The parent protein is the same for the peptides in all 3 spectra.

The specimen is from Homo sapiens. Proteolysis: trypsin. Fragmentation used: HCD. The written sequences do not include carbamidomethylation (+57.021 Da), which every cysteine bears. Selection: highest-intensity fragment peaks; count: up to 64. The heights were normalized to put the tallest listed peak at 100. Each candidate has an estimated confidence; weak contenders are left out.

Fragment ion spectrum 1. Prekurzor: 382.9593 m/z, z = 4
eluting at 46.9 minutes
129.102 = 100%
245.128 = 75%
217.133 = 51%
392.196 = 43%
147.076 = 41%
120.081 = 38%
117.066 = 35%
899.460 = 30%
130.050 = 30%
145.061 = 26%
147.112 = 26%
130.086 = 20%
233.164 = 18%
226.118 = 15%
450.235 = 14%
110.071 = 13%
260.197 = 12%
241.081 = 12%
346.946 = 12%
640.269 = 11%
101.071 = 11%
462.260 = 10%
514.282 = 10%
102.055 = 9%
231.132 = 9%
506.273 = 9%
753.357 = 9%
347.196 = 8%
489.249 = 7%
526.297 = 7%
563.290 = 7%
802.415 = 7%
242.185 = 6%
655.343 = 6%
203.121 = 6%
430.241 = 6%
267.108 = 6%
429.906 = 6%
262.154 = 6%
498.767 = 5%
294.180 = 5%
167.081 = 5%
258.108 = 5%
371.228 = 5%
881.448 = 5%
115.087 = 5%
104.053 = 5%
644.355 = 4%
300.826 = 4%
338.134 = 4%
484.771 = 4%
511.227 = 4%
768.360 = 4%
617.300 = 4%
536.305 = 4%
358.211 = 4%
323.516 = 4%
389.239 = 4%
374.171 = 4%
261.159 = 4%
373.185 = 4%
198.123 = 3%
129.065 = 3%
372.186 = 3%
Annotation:
147.11 → y1
260.20 → y2
389.24 → y3
526.30 → y4
655.34 → y5
802.42 → y6
899.46 → y7
450.24 → y7^2
514.28 → y8^2
644.36 → y10^2
429.91 → y10^3
462.26 → y11^3
346.95 → y11^4
145.06 → b2
129.10 → y1-H2O
130.09 → y1-NH3
242.19 → y2-H2O
371.23 → y3-H2O
881.45 → y7-H2O
117.07 → a2
358.21 → PFI internal
374.17 → PFE internal
511.23 → PFEH internal
640.27 → PFEHE internal
753.36 → PFEHEI internal
102.06 → imm E
110.07 → imm H
120.08 → imm F
347.20 → y11^4+i
430.24 → y10^3+i
Peptide matches: {"GSPFIKPFEHEIK": "99%"}

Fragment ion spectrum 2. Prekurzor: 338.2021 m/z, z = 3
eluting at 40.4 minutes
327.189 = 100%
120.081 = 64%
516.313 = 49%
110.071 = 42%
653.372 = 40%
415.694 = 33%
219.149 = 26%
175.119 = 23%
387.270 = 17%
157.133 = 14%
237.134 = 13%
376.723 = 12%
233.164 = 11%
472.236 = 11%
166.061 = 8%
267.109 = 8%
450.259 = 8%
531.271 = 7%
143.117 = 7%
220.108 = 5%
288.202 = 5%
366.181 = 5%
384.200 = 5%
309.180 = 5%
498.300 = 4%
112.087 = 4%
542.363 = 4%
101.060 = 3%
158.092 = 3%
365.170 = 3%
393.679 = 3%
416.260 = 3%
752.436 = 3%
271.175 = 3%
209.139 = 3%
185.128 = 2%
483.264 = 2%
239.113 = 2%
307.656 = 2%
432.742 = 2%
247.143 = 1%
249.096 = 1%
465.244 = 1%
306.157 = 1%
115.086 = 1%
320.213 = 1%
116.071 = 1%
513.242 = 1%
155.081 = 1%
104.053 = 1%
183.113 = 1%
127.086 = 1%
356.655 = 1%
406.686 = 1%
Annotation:
175.12 → y1
288.20 → y2
387.27 → y3
516.31 → y4
653.37 → y5
327.19 → y5^2
752.44 → y6
376.72 → y6^2
450.26 → y7^2
158.09 → y1-NH3
271.18 → y2-NH3
498.30 → y4-H2O
233.16 → a2
209.14 → VH-CO internal
219.15 → FV-CO internal
237.13 → VH internal
239.11 → HE-CO internal
247.14 → FV internal
249.10 → HE-H2O internal
267.11 → HE internal
384.20 → FVH internal
465.24 → VHEV internal
513.24 → FVHE internal
110.07 → imm H
112.09 → imm R-NH3
120.08 → imm F
Peptide matches: {"LFVHEVLR": "99%"}

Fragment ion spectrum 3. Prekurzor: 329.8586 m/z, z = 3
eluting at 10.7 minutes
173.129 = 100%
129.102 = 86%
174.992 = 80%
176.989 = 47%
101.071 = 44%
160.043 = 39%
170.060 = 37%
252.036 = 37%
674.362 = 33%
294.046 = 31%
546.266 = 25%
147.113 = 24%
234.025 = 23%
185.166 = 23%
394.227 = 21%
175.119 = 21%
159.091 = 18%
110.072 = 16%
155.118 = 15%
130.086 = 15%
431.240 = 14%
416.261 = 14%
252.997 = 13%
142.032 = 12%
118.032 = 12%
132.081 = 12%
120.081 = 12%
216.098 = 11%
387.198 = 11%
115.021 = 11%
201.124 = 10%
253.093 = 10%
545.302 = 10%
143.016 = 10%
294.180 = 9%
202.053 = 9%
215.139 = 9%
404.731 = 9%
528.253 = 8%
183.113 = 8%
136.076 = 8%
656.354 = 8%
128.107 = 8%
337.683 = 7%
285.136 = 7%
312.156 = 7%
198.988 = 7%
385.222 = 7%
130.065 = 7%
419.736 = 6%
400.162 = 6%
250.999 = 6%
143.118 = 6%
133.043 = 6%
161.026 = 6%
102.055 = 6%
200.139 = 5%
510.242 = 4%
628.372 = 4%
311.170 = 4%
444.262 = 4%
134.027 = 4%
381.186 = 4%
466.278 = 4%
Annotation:
147.11 → y1
294.18 → y2
431.24 → y3
546.27 → y4
674.36 → y5
337.68 → y5^2
394.23 → y6^2
201.12 → b2
129.10 → y1-H2O
130.09 → y1-NH3
528.25 → y4-H2O
656.35 → y5-H2O
385.22 → y6-H2O^2
183.11 → b2-H2O
173.13 → a2
381.19 → KDH internal
400.16 → DHF internal
110.07 → imm H
120.08 → imm F
Peptide matches: {"TVIKDHFK": "99%"}

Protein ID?
Dynein axonemal heavy chain 12 (DNAH12, Q6ZR08).